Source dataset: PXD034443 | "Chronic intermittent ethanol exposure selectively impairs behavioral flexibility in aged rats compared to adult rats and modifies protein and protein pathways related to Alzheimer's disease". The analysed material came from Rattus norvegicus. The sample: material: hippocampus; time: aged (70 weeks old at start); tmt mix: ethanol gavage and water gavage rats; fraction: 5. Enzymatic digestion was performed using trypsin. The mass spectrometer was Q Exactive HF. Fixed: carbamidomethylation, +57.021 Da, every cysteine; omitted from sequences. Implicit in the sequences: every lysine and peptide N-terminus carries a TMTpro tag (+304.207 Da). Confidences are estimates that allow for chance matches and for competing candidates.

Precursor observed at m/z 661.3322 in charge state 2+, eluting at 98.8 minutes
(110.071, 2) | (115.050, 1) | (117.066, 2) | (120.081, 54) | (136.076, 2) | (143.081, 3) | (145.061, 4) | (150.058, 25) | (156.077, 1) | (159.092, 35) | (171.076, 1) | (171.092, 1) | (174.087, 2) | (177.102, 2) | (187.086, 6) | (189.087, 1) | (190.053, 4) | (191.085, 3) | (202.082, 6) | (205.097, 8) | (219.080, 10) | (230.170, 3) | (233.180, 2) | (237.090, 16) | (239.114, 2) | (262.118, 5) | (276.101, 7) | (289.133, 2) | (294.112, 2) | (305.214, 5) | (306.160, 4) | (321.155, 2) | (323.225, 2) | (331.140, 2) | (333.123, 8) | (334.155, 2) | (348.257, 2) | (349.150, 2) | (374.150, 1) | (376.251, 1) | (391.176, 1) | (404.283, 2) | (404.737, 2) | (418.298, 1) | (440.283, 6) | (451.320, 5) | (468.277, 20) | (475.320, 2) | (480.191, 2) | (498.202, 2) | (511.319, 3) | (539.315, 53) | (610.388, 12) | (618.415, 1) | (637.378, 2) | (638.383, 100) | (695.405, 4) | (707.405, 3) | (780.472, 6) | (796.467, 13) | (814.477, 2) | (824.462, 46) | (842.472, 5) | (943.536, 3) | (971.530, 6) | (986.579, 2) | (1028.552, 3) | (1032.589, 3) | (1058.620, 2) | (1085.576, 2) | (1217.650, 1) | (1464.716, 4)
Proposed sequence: YAVWFGGSM
Match probability: 99%
Modifications: only the fixed ones | Theoretical neutral mass: 1320.6497 Da | Intensity explained: 84% | Bonds covered: 8 of 8 | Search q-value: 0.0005 | Measured neutral mass: 1320.650 Da | Peptide ends: one end was not made by the enzyme
Explained peaks:
  115.050 int(GG)
  117.066 int(GS-CO)
  120.081 F immonium
  136.076 Y immonium
  145.061 int(GS)
  150.058 y1
  159.092 W immonium
  177.102 int(FG-CO)
  202.082 int(GGS)
  205.097 int(FG)
  219.080 y2-H2O
  237.090 y2
  262.118 int(FGG)
  276.101 y3-H2O
  294.112 y3
  305.214 tag ion
  306.160 int(WF-CO)
  333.123 y4-H2O
  334.155 int(WF)
  349.150 int(FGGS)
  391.176 int(WFG)
  440.283 a1
  468.277 b1
  480.191 y5-H2O
  498.202 y5
  511.319 a2
  539.315 b2
  610.388 a3
  638.383 b3
  796.467 a4
  824.462 b4
  943.536 a5
  971.530 b5
  1028.552 b6
  1085.576 b7